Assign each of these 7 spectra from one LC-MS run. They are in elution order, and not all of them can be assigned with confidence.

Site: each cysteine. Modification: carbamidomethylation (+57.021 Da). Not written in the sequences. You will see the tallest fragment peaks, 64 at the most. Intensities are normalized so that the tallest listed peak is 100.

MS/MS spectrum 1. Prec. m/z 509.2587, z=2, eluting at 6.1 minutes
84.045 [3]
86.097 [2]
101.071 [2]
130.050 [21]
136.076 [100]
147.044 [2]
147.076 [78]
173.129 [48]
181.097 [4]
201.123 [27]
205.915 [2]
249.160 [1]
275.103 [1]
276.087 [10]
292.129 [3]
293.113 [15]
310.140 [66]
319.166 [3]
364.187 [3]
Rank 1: no confident match
Observed mass: 1016.503 Da

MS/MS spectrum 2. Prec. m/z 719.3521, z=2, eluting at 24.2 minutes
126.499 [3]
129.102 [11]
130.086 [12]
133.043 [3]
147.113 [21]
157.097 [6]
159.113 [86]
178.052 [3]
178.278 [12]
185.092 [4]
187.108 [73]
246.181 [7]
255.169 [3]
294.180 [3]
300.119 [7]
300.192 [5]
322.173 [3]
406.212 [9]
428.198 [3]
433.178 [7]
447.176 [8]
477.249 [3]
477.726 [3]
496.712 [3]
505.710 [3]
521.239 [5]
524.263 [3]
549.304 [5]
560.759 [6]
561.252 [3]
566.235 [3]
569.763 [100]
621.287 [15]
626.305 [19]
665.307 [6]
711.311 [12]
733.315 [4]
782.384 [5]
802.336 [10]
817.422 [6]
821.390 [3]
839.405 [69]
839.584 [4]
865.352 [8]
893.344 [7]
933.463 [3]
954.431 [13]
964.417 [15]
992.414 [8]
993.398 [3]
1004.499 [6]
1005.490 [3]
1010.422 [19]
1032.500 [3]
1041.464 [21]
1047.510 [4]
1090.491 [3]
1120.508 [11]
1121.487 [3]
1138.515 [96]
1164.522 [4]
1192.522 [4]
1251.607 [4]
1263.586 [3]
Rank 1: not identified
Observed mass: 1436.690 Da

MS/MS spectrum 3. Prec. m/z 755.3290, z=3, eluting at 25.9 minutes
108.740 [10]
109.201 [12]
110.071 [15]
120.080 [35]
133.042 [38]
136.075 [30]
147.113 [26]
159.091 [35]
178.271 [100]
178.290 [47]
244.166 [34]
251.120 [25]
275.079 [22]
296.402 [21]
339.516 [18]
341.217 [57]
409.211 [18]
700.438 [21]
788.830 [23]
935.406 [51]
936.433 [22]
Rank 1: no reliable match
Observed mass: 2262.965 Da

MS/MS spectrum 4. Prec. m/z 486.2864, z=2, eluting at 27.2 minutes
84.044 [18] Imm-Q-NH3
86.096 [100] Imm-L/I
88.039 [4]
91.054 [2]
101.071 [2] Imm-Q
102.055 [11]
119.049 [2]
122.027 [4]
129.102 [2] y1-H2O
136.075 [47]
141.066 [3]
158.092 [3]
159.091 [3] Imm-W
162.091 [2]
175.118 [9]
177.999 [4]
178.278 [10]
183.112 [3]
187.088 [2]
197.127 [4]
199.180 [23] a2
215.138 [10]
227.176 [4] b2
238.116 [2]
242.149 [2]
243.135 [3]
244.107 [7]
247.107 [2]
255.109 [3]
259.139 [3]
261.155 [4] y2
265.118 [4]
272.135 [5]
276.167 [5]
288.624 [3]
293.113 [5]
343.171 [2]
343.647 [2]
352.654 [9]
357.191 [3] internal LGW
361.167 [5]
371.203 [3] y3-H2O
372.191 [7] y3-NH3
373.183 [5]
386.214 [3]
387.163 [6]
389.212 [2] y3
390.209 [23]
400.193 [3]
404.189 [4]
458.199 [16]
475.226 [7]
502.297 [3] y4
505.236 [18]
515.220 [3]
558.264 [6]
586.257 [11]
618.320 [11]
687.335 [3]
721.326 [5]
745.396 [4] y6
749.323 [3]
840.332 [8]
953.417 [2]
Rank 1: LLGWIQNK
P(correct): 0.45
Observed mass: 970.558 Da

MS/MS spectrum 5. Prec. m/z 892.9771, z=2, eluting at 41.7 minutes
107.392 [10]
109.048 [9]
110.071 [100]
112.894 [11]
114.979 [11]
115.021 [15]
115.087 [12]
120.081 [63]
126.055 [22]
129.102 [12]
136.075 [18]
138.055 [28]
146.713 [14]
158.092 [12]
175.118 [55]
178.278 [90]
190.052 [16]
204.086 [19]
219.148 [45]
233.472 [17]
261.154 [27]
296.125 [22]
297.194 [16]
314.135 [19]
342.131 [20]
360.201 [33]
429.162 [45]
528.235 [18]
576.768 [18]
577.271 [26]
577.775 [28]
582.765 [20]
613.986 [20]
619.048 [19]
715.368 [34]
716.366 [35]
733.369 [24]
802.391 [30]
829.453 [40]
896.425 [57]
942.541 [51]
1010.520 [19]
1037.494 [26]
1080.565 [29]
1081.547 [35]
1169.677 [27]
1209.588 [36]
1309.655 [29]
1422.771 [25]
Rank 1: not identified
Observed mass: 1783.940 Da

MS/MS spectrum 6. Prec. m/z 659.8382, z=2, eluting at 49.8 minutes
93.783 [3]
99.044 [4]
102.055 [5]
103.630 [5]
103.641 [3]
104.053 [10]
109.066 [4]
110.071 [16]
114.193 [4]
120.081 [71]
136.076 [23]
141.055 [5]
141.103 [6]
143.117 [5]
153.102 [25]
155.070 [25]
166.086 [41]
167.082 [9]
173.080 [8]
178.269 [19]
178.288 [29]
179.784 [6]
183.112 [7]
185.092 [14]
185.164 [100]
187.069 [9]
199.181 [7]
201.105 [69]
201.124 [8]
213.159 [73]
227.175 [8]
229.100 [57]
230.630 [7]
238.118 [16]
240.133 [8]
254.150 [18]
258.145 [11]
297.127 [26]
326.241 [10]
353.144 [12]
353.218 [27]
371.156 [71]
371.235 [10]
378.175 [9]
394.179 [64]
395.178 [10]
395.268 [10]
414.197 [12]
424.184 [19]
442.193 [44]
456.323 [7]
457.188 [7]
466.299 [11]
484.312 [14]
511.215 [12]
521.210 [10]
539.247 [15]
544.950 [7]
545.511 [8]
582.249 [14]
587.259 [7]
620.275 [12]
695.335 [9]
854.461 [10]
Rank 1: no reliable match
Observed mass: 1317.662 Da

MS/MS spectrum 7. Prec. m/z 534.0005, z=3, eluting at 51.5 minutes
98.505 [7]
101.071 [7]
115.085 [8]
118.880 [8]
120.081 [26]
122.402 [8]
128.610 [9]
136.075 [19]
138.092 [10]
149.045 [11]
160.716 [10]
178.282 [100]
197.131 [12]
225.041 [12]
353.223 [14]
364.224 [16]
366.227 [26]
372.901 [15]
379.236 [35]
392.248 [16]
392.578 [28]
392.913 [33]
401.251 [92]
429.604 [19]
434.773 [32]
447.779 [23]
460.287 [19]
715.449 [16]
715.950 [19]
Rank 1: unknown
Observed mass: 1598.980 Da

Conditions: Species of origin: Homo sapiens. The study asks how leader and follower cell subpopulations, isolated from a collectively invading cancer cell population by image-guided selection (SaGA), communicate during cooperative invasion. Conditioned media from the two subpopulations were compared by label-free proteomics to define differences in their secreted proteins. The enzyme used for digestion was trypsin. Acquisition: HCD on Thermo Orbitrap Fusion Lumos Tribrid.